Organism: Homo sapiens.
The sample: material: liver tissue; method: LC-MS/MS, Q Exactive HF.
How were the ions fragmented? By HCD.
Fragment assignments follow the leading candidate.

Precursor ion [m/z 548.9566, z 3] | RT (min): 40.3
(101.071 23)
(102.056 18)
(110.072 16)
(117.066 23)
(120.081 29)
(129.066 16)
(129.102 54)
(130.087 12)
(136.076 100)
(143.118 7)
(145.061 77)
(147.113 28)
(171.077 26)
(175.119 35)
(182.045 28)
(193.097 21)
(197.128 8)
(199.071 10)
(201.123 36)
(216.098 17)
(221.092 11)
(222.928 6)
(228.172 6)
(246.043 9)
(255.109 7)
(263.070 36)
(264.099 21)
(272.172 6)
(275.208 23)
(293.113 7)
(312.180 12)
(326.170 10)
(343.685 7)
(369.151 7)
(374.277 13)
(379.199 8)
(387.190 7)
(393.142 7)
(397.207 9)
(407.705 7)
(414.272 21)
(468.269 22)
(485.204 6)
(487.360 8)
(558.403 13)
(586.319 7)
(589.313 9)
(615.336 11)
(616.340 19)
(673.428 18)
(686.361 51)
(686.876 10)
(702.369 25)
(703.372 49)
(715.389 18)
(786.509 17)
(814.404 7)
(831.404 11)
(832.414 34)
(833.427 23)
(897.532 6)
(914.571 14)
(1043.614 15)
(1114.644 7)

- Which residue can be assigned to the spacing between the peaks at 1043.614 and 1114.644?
  A residue mass of 71.037, that of alanine (A), matches the observed gap of 71.030.

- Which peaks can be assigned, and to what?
  m/z 101.071: imm. Q
m/z 102.056: imm. E
m/z 117.066: a2
m/z 129.102: y1-H2O
m/z 130.087: y1-NH3
m/z 145.061: b2
m/z 147.113: y1
m/z 216.098: b3
m/z 255.109: b4-H2O
m/z 275.208: y2
m/z 369.151: b6-H2O
m/z 374.277: y3
m/z 487.360: y4
m/z 558.403: y5
m/z 673.428: y6
m/z 686.876: y14++
m/z 715.389: y15++
m/z 786.509: y7
m/z 897.532: y8-NH3
m/z 914.571: y8
m/z 1043.614: y9
m/z 1114.644: y10

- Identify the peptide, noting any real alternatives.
  SGAGGGGSAEQLDALVKK
Confidence in the match: very strong

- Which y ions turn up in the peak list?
  y1, y2, y3, y4, y5, y6, y7, y8, y9, y10, y14 and y15.

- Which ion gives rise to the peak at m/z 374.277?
  Peak m/z 374.277 -> y3: the last 3 residues (VKK), charge 1+.

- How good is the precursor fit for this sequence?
  m/z (calc) = 548.9566; error = +0.1 ppm.